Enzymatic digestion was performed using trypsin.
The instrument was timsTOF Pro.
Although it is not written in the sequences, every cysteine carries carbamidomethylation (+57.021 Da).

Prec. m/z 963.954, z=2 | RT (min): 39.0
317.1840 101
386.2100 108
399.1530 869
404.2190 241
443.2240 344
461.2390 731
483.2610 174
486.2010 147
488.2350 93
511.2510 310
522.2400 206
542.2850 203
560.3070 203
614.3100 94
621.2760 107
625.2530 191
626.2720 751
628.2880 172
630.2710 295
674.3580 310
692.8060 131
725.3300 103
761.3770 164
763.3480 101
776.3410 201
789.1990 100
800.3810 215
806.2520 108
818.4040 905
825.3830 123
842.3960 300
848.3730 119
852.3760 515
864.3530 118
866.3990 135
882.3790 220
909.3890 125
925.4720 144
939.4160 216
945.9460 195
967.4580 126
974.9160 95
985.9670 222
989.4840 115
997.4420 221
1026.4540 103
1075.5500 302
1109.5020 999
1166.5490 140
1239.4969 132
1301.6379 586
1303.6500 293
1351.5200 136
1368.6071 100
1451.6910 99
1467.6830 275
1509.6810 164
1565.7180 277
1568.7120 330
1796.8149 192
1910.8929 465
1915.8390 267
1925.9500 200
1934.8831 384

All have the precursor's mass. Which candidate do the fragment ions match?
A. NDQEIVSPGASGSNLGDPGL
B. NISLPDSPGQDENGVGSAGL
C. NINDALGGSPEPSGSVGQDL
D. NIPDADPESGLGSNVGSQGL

D fits best. The number of matched b and y ions is 0 for A, 3 for B, 1 for C and 15 for D.

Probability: 0.99
Ion assignments: 1109.5020: b11 | 818.4040: y9 | 399.1530: internal PDAD | 626.2720: b6 | 461.2390: y5 | 1301.6379: y14 | 852.3760: b8 | 443.2240: y5-H2O | 511.2510: b5 | 674.3580: y7 | 1075.5500: y12 | 404.2190: y4 | 939.4160: b9 | 800.3810: y9-H2O | 560.3070: y6 | 542.2850: y6-H2O | 625.2530: internal PDADPE | 483.2610: a5 | 761.3770: y8 | 1166.5490: b12 | 386.2100: y4-H2O | 317.1840: y3